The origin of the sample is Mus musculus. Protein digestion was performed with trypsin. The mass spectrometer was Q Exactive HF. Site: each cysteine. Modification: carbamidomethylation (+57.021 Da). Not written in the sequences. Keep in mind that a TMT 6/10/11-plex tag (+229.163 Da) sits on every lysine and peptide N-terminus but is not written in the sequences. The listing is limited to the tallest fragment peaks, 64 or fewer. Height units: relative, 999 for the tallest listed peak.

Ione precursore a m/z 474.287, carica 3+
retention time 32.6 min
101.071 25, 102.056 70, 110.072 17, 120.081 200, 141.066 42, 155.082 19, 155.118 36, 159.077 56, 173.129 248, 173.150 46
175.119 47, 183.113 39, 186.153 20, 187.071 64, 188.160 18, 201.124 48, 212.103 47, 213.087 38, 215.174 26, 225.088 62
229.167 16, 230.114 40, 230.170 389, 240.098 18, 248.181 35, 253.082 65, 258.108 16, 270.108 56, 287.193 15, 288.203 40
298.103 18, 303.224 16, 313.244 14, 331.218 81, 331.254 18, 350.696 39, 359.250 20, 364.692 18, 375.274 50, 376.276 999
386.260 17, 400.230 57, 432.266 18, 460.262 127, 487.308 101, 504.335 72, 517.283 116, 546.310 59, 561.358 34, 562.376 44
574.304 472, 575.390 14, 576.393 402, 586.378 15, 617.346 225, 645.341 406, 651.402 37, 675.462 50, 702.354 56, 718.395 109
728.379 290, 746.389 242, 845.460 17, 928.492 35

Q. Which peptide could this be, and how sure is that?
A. TEGGATVTVK (99%)

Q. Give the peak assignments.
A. {"imm. E": 102.056, "int EG-CO": 159.077, "int TV-CO": 173.129, "int TV-H2O": 183.113, "int EG": 187.071, "int TV": 201.124, "int GAT-H2O": 212.103, "int GAT": 230.114, "whole tag": 230.170, "a1": 303.224, "b1": 331.218, "y1-NH3": 359.250, "y1": 376.276, "a2": 432.266, "b2": 460.262, "b3": 517.283, "a4": 546.310, "b4": 574.304, "y3": 576.393, "a5": 617.346, "b5": 645.341, "y4": 675.462, "a6": 718.395, "b6-H2O": 728.379, "b6": 746.389, "b7": 845.460, "b8-H2O": 928.492}

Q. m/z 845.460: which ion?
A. m/z: 845.460 | Ion: b7 | Description: the first 7 residues (TEGGATV), charge 1+

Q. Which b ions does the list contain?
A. b1, b2, b3, b4, b5, b6 and b7.

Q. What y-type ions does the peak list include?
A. y1, y3 and y4.